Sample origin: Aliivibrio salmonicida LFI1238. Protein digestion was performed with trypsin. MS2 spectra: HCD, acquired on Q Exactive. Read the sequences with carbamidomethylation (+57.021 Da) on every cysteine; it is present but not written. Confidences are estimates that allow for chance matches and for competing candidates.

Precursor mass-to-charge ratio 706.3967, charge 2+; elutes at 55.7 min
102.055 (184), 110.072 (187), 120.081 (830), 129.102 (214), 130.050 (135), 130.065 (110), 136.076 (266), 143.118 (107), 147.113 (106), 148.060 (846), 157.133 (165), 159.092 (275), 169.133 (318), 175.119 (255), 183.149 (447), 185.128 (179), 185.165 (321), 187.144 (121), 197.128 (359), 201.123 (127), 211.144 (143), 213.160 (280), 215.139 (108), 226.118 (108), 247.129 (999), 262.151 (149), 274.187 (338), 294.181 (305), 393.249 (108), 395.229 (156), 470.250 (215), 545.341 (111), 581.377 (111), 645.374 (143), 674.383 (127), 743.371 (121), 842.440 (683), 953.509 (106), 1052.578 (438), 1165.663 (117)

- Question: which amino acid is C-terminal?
  Glutamate (E)

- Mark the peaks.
  y1 +E 148.060 | y2 +V 247.129 | b2 +VP 197.128 | b3 +P 294.181 | b4 +V 393.249 | b9 842.440 | b11 +PI 1052.578 | b12 +I 1165.663 | y1-H2O 130.050 | a2 169.133 | int PI-CO 183.149 | int IV-CO 185.165 | int VT 201.123 | int PI 211.144 | int IV 213.160 | int PPVT 395.229 | E immonium 102.055 | F immonium 120.081

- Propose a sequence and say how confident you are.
  VPPVTSFGGPIIVE (0.99)

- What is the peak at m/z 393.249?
  m/z: 393.249 | Ion: b4 | Description: the first 4 residues (VPPV), charge 1+

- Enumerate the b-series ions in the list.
  b2, b3, b4, b9, b11 and b12.

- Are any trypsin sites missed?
  There are none.